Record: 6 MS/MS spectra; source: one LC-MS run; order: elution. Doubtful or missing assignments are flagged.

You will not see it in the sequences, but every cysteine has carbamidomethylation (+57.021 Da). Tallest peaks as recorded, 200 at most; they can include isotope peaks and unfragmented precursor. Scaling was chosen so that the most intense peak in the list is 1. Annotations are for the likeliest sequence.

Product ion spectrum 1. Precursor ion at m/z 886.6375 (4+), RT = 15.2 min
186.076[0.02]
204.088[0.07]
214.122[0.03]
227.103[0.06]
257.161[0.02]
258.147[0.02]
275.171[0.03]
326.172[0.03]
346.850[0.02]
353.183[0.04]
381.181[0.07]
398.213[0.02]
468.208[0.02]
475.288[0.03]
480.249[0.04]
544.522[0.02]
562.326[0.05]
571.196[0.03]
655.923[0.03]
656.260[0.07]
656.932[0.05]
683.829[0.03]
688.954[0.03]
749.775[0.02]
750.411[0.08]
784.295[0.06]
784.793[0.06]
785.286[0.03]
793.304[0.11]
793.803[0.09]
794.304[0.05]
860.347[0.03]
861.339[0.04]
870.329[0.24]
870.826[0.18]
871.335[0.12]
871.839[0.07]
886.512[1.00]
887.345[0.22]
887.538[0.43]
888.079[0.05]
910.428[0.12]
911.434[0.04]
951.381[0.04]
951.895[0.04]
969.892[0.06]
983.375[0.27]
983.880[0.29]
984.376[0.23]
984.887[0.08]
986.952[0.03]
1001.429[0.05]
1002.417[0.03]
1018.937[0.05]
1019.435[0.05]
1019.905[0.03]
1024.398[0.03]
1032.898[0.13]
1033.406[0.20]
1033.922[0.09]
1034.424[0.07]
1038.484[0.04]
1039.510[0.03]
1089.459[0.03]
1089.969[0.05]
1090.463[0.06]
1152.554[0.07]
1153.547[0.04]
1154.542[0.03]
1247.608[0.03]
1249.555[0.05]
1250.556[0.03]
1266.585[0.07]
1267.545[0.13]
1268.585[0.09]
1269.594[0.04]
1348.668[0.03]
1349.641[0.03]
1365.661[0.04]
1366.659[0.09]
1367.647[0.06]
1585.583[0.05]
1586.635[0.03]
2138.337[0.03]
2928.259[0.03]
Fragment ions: [(275.171, "y2+ +QK"), (475.288, "y4+ +SL"), (562.326, "y5+ +S"), (750.411, "y7+ +ST"), (910.428, "y8+ +C"), (1038.484, "y9+ +Q"), (1152.554, "y10+ +N"), (1266.585, "y11+ +N"), (1365.661, "y12+ +V"), (571.196, "b5+"), (749.775, "b13++"), (1585.583, "b14+ +S"), (793.304, "b14++"), (870.329, "b16++ +PG"), (983.375, "b18++ +PE"), (655.923, "b18+++"), (1032.898, "b19++ +V"), (688.954, "b19+++"), (1089.459, "b20++ +I"), (257.161, "y2-H2O+"), (258.147, "y2-NH3+"), (1249.555, "y11-NH3+"), (784.295, "b14-H2O++"), (861.339, "b16-H2O++"), (1024.398, "b19-NH3++"), (227.103, "internal PE"), (326.172, "internal PEV"), (381.181, "internal PGPE"), (480.249, "internal PGPEV"), (656.260, "b18+++ M+1"), (784.793, "b14-H2O++ M+1"), (793.803, "b14++ M+1"), (794.304, "b14++ M+2"), (870.826, "b16++ M+1"), (871.335, "b16++ M+2"), (871.839, "b16++ M+3"), (911.434, "y8+ M+1"), (983.880, "b18++ M+1"), (984.376, "b18++ M+2"), (1033.406, "b19++ M+1"), (1089.969, "b20++ M+1"), (1090.463, "b20++ M+2"), (1153.547, "y10+ M+1"), (1154.542, "y10+ M+2"), (1250.556, "y11-NH3+ M+1"), (1366.659, "y12+ M+1")]
Top hit: CSHDAAM(ox)SQNHQDSPGPEVIVNNQCSTSSLQK isolated at M+1
Conf.: very likely
Explained intensity: 53%
Cleavages seen: 15 of 31
Stretches of unproven order: C1-A5, A6-D13, P15-G16, P17-E18, S26-T27, S29-L30, Q31-K32

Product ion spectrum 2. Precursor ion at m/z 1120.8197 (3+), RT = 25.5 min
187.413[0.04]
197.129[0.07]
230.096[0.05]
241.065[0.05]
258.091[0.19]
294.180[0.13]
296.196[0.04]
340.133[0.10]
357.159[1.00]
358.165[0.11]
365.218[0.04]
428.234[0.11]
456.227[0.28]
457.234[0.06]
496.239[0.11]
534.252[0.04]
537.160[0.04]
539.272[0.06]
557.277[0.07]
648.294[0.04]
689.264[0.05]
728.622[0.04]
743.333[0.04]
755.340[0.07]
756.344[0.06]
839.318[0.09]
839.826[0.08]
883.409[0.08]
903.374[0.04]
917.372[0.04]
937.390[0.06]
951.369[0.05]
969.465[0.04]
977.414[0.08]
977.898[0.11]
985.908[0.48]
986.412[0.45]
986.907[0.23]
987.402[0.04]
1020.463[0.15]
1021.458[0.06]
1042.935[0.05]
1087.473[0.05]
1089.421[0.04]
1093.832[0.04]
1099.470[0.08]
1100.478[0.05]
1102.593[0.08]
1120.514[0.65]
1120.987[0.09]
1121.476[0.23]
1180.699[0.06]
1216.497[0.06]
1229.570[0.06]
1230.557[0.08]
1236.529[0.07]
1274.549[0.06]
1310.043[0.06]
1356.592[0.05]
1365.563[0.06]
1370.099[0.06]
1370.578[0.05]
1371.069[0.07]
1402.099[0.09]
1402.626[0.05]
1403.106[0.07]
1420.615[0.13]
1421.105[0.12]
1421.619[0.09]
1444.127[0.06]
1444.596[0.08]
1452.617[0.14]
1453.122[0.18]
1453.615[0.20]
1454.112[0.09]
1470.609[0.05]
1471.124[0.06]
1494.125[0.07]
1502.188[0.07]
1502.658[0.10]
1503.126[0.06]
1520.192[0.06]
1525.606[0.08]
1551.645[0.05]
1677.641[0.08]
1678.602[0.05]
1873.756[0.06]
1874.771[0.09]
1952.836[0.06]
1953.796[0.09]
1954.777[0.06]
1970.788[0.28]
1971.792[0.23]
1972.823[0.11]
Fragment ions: [(294.180, "y2+ +FK"), (496.239, "y4+ +SD"), (755.340, "y6+ +CV"), (883.409, "y7+ +Q"), (1020.463, "y8+ +H"), (1236.529, "y10+ +TD"), (1365.563, "y11+ +E"), (1525.606, "y12+ +C"), (1873.756, "y15+ +PNH"), (937.390, "y15++"), (1970.788, "y16+ +P"), (985.908, "y16++"), (1042.935, "y17++ +N"), (1099.470, "y18++ +L"), (1402.099, "y23++"), (1452.617, "y24++ +T"), (258.091, "b2+ +CP"), (357.159, "b3+ +V"), (456.227, "b4+ +V"), (557.277, "b5+ +T"), (1952.836, "y16-H2O+"), (1953.796, "y16-NH3+"), (977.414, "y16-NH3++"), (1370.099, "y23-CH4SO++"), (1420.615, "y24-CH4SO++"), (1444.127, "y24-NH3++"), (539.272, "b5-H2O+"), (230.096, "a2+"), (428.234, "a4+"), (197.129, "internal PV"), (296.196, "internal PVV"), (358.165, "b3+ M+1"), (457.234, "b4+ M+1"), (756.344, "y6+ M+1"), (986.412, "y16++ M+1"), (986.907, "y16++ M+2"), (987.402, "y16++ M+3"), (1021.458, "y8+ M+1"), (1421.105, "y24-CH4SO++ M+1"), (1453.122, "y24++ M+1"), (1453.615, "y24++ M+2"), (1454.112, "y24++ M+3"), (1874.771, "y15+ M+1"), (1971.792, "y16+ M+1")]
Top hit: CPVVTGQCLM(ox)LNPPNHCETDHQCVSDFK isolated at M+1
Conf.: near certain
Explained intensity: 62%
Cleavages seen: 16 of 27
Stretches of unproven order: C1-P2, G6-M10, P14-H16, T19-D20, C23-V24, S25-D26, F27-K28

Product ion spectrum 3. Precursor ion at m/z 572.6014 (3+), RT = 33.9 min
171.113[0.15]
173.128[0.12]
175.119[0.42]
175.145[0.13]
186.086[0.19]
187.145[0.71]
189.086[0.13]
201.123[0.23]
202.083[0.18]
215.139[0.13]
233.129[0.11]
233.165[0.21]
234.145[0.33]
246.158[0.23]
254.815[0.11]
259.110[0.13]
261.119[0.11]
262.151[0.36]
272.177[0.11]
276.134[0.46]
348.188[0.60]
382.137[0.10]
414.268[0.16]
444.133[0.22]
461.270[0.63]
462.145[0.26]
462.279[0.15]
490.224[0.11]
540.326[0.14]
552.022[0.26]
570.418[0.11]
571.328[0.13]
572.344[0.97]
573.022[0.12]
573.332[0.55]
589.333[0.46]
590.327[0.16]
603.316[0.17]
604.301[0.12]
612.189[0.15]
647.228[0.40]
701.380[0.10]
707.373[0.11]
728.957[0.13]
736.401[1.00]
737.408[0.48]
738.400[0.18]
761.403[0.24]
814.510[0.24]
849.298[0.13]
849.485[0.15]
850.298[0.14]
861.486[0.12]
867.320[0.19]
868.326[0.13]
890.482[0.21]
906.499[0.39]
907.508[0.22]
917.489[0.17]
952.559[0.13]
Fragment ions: [(234.145, "y2+ +SK"), (348.188, "y3+ +N"), (461.270, "y4+ +L"), (589.333, "y5+ +Q"), (736.401, "y6+ +F"), (849.485, "y7+ +L"), (906.499, "y8+ +G"), (186.086, "b2+ +NA"), (647.228, "b7+"), (867.320, "b9+ +YG"), (849.298, "b9-H2O+"), (850.298, "b9-NH3+"), (737.408, "y6+ M+1"), (868.326, "b9+ M+1"), (907.508, "y8+ M+1")]
Top hit: NAN(deam)GSSDYGLFQLNSK
Conf.: likely
Other candidates: N(deam)ANGSSDYGLFQLNSK (long shot)

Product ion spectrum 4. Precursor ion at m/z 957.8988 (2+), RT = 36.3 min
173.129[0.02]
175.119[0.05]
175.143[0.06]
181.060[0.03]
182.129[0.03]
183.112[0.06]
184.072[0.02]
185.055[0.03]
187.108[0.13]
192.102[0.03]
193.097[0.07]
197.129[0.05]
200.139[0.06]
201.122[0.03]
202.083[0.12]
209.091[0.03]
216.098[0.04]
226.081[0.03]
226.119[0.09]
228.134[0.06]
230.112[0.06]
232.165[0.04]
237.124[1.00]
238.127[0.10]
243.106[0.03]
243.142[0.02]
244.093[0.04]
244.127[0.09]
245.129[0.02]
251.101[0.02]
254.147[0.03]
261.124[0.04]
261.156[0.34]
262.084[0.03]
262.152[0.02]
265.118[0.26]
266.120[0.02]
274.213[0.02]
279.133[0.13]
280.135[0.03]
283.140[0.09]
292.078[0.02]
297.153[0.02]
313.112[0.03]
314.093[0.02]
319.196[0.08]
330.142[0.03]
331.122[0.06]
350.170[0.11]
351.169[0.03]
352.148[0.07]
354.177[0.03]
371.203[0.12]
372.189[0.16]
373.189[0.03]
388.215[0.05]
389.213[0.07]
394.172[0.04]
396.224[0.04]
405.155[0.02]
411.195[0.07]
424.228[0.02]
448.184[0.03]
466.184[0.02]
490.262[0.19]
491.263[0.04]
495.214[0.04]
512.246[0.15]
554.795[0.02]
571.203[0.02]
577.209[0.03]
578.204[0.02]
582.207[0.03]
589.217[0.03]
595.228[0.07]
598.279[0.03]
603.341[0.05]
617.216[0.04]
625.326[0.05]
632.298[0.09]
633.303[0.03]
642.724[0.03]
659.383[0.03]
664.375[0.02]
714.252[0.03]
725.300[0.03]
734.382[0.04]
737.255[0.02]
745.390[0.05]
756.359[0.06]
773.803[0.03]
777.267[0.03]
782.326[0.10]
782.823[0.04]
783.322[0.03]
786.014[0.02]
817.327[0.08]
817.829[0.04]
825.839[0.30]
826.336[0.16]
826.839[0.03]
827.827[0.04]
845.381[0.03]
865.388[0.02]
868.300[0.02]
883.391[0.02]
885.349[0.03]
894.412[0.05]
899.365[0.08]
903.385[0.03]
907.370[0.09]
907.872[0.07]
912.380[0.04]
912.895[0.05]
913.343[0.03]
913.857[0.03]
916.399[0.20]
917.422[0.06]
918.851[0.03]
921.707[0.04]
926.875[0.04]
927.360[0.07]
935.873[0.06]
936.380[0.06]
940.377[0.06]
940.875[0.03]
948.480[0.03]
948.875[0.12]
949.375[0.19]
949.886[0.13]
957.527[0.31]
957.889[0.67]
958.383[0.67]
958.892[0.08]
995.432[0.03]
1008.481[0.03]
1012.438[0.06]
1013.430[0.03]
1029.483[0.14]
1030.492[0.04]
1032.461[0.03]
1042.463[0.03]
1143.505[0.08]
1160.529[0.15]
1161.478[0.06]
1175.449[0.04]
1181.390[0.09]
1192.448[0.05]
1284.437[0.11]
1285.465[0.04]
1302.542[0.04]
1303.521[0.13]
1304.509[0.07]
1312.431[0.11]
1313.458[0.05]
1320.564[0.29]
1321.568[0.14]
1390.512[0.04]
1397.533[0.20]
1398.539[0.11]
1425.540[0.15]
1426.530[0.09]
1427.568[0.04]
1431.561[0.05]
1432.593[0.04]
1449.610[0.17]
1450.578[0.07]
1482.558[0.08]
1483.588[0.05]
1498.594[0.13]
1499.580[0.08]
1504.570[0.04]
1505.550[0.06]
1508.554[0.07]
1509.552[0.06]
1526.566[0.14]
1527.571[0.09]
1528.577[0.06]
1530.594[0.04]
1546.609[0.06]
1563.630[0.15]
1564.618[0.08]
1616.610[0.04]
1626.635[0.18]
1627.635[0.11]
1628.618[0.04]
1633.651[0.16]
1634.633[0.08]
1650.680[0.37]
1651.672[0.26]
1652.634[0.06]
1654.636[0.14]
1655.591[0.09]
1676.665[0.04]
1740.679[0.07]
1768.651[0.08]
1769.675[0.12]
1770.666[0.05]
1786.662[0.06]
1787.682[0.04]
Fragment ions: none made
Top hit: not identified

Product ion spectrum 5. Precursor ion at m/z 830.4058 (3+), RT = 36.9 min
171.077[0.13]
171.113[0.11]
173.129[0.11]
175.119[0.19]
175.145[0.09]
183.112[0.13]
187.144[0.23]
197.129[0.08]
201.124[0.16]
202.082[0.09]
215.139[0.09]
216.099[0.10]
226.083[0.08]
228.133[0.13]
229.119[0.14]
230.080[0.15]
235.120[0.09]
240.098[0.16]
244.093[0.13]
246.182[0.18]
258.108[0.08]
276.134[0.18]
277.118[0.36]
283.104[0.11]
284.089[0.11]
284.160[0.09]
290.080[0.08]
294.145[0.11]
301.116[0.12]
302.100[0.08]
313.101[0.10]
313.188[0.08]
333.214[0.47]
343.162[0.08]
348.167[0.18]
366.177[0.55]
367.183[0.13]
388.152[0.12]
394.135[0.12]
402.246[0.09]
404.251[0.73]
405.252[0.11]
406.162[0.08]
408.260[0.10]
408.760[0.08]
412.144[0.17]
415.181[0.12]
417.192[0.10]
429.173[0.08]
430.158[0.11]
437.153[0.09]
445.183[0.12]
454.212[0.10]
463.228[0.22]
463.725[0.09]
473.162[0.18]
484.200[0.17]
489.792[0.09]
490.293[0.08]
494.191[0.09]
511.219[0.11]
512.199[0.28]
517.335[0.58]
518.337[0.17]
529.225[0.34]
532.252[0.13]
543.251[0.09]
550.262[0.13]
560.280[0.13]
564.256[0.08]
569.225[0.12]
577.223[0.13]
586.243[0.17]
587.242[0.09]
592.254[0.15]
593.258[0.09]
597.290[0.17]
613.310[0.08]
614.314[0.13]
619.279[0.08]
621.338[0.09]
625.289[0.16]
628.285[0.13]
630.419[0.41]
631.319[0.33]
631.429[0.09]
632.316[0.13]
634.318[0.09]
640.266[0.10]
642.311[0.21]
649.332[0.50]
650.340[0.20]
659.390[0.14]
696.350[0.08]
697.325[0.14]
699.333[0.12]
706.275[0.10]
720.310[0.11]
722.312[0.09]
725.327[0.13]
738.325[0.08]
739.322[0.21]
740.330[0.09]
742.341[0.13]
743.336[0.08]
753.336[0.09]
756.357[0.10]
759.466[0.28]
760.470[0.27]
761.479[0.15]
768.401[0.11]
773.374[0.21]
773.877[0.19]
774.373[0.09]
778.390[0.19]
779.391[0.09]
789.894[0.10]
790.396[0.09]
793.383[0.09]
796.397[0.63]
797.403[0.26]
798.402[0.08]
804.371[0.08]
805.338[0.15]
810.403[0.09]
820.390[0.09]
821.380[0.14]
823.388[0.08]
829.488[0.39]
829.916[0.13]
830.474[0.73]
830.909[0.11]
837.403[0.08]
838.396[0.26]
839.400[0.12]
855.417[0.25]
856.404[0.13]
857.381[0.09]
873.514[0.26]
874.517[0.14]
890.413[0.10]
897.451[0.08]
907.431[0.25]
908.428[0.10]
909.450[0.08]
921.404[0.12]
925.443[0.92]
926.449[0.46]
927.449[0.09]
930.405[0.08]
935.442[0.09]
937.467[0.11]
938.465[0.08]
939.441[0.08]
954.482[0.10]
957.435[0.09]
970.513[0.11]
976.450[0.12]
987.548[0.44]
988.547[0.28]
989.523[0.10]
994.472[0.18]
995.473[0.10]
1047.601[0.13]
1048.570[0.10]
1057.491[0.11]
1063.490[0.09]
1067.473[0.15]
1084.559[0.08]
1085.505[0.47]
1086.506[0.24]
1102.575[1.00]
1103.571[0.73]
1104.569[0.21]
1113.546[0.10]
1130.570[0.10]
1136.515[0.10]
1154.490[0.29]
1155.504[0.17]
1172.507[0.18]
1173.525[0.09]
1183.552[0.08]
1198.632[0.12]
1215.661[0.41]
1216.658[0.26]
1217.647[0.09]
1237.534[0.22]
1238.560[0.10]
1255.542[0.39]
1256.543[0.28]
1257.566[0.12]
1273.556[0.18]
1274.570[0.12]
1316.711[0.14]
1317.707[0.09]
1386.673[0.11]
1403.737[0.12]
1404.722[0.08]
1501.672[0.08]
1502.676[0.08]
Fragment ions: [(246.182, "y2+ +VK"), (333.214, "y3+ +S"), (404.251, "y4+ +A"), (517.335, "y5+ +I"), (630.419, "y6+ +I"), (759.466, "y7+ +E"), (873.514, "y8+ +N"), (987.548, "y9+ +N"), (1102.575, "y10+ +D"), (1215.661, "y11+ +L"), (1316.711, "y12+ +T"), (1403.737, "y13+ +S"), (229.119, "b2+ +EV"), (366.177, "b3+ +H"), (463.228, "b4+ +P"), (550.262, "b5+ +S"), (649.332, "b6+ +V"), (796.397, "b7+ +F"), (925.443, "b8+ +E"), (1172.507, "b10+ +CS"), (1273.556, "b11+ +T"), (1501.672, "b13+ +LD"), (970.513, "y9-NH3+"), (1084.559, "y10-H2O+"), (1198.632, "y11-NH3+"), (838.396, "y15-NH3++"), (348.167, "b3-H2O+"), (532.252, "b5-H2O+"), (631.319, "b6-H2O+"), (778.390, "b7-H2O+"), (907.431, "b8-H2O+"), (1067.473, "b9-H2O+"), (1154.490, "b10-H2O+"), (1255.542, "b11-H2O+"), (201.124, "a2+"), (621.338, "a6+"), (768.401, "a7+"), (897.451, "a8+"), (187.144, "internal TL-CO"), (197.129, "internal TL-H2O"), (202.082, "internal DN-CO"), (215.139, "internal TL"), (216.099, "internal NE-CO"), (226.083, "internal NE-H2O"), (230.080, "internal DN"), (235.120, "internal HP"), (244.093, "internal NE"), (277.118, "internal FE"), (284.160, "internal PSV"), (290.080, "internal EC"), (343.162, "internal LDN"), (437.153, "internal FEC"), (473.162, "internal DNNE"), (367.183, "b3+ M+1"), (405.252, "y4+ M+1"), (518.337, "y5+ M+1"), (650.340, "b6+ M+1"), (760.470, "y7+ M+1"), (761.479, "y7+ M+2"), (779.391, "b7-H2O+ M+1"), (797.403, "b7+ M+1"), (798.402, "b7+ M+2"), (874.517, "y8+ M+1"), (908.428, "b8-H2O+ M+1"), (926.449, "b8+ M+1"), (927.449, "b8+ M+2"), (988.547, "y9+ M+1"), (1103.571, "y10+ M+1"), (1104.569, "y10+ M+2"), (1216.658, "y11+ M+1"), (1256.543, "b11-H2O+ M+1"), (1274.570, "b11+ M+1"), (1317.707, "y12+ M+1"), (1502.676, "b13+ M+1")]
Top hit: EVHPSVFECSTLDNNEIIASVK isolated at M+1
Conf.: near certain
Explained intensity: 52%
Cleavages seen: 19 of 21
Stretches of unproven order: E1-V2, V21-K22

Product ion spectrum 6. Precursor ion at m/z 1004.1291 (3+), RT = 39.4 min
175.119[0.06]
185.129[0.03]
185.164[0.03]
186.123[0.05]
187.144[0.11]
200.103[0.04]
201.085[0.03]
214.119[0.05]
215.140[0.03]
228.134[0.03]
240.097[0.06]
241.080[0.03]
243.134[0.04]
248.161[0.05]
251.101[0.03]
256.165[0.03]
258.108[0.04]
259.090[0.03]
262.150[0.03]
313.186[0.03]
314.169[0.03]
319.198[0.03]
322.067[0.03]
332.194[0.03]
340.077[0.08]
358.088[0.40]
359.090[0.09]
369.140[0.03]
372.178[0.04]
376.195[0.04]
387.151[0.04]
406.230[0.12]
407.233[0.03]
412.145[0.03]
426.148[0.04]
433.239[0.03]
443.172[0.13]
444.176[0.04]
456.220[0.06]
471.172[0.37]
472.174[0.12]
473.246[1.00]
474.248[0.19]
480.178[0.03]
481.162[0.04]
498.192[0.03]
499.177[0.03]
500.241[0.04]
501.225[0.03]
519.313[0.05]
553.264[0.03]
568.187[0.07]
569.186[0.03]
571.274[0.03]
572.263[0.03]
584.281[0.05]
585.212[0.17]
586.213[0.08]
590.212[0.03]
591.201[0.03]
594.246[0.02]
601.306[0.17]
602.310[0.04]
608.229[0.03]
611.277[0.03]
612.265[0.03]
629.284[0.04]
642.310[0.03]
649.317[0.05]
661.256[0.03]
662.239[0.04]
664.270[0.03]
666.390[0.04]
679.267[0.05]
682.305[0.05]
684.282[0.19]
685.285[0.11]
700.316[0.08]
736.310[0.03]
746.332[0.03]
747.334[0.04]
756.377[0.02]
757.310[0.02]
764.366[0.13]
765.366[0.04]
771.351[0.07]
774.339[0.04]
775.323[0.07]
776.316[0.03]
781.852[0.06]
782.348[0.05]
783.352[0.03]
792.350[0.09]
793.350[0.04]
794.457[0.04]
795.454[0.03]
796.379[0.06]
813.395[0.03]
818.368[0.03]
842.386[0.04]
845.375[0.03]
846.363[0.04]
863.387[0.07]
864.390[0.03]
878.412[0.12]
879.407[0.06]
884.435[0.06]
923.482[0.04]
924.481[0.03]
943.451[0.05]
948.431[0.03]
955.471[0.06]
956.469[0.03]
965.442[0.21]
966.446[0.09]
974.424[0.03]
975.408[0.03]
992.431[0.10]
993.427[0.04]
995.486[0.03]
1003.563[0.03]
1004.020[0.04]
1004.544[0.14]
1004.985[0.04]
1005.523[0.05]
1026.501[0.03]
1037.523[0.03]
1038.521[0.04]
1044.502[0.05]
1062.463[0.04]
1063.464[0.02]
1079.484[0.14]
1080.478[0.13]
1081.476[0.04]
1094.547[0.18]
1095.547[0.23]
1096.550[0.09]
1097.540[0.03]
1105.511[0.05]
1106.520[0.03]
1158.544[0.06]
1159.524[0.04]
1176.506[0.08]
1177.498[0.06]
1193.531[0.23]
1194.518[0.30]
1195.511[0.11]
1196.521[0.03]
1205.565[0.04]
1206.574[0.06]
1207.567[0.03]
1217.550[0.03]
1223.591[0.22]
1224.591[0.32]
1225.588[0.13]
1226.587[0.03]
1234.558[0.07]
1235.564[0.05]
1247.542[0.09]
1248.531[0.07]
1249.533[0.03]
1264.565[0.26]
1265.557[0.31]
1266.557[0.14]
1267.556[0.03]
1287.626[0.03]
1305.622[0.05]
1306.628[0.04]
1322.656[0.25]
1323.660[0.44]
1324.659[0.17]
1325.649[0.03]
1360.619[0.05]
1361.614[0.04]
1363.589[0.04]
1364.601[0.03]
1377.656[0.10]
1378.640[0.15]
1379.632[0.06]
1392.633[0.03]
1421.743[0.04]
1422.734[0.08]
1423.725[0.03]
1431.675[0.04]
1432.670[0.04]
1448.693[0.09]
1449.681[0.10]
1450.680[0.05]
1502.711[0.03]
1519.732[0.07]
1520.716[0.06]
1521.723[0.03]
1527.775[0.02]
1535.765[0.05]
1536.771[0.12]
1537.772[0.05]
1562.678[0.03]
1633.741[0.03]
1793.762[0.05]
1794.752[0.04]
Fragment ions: [(175.119, "y1+ +R"), (262.150, "y2+ +S"), (376.195, "y4+ +GG"), (473.246, "y5+ +P"), (601.306, "y6+ +Q"), (764.366, "y7+ +Y"), (878.412, "y8+ +N"), (965.442, "y9+ +S"), (1079.484, "y10+ +N"), (1193.531, "y11+ +N"), (1264.565, "y12+ +A"), (1377.656, "y13+ +L"), (1448.693, "y14+ +A"), (1519.732, "y15+ +A"), (251.101, "b2+ +YS"), (480.178, "b4+ +NN(deam)"), (608.229, "b6+ +GA"), (679.267, "b7+ +A"), (792.350, "b8+ +L"), (863.387, "b9+ +A"), (992.431, "b10+ +E"), (1105.511, "b11+ +L"), (1234.558, "b12+ +E"), (1363.589, "b13+ +E"), (1562.678, "b15+ +QA"), (1633.741, "b16+ +A"), (456.220, "y5-NH3+"), (584.281, "y6-NH3+"), (747.334, "y7-NH3+"), (1062.463, "y10-NH3+"), (1176.506, "y11-NH3+"), (1247.542, "y12-NH3+"), (1360.619, "y13-NH3+"), (1431.675, "y14-NH3+"), (1502.711, "y15-NH3+"), (590.212, "b6-H2O+"), (591.201, "b6-NH3+"), (661.256, "b7-H2O+"), (662.239, "b7-NH3+"), (774.339, "b8-H2O+"), (775.323, "b8-NH3+"), (845.375, "b9-H2O+"), (846.363, "b9-NH3+"), (974.424, "b10-H2O+"), (975.408, "b10-NH3+"), (200.103, "internal GAA"), (256.165, "internal AAL"), (313.186, "internal GAAL"), (314.169, "internal LAE"), (369.140, "internal EEQ-H2O"), (372.178, "internal ELE"), (387.151, "internal EEQ"), (474.248, "y5+ M+1"), (602.310, "y6+ M+1"), (765.366, "y7+ M+1"), (793.350, "b8+ M+1"), (864.390, "b9+ M+1"), (966.446, "y9+ M+1"), (993.427, "b10+ M+1"), (1063.464, "y10-NH3+ M+1"), (1080.478, "y10+ M+1"), (1081.476, "y10+ M+2"), (1106.520, "b11+ M+1"), (1235.564, "b12+ M+1"), (1361.614, "y13-NH3+ M+1"), (1364.601, "b13+ M+1"), (1432.670, "y14-NH3+ M+1")]
Top hit: YSNN(deam)GAALAELEEQAALANNSNYQPGGSR
Conf.: very likely
Other candidates: YSN(deam)NGAALAELEEQAALANNSNYQPGGSR (long shot)
Too few site-determining ions to place the modification firmly.
Mass error: -1.5 ppm
Explained intensity: 35%
Cleavages seen: 24 of 28
Stretches of unproven order: Y1-S2, N3-N4, G5-A6

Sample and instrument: The material is from Mustela nigripes. Conditions of this sample: material: semen (pooled by diet group); method: C18 nanoLC 60 min, Orbitrap Exploris 480, data-dependent acquisition. Protease: trypsin.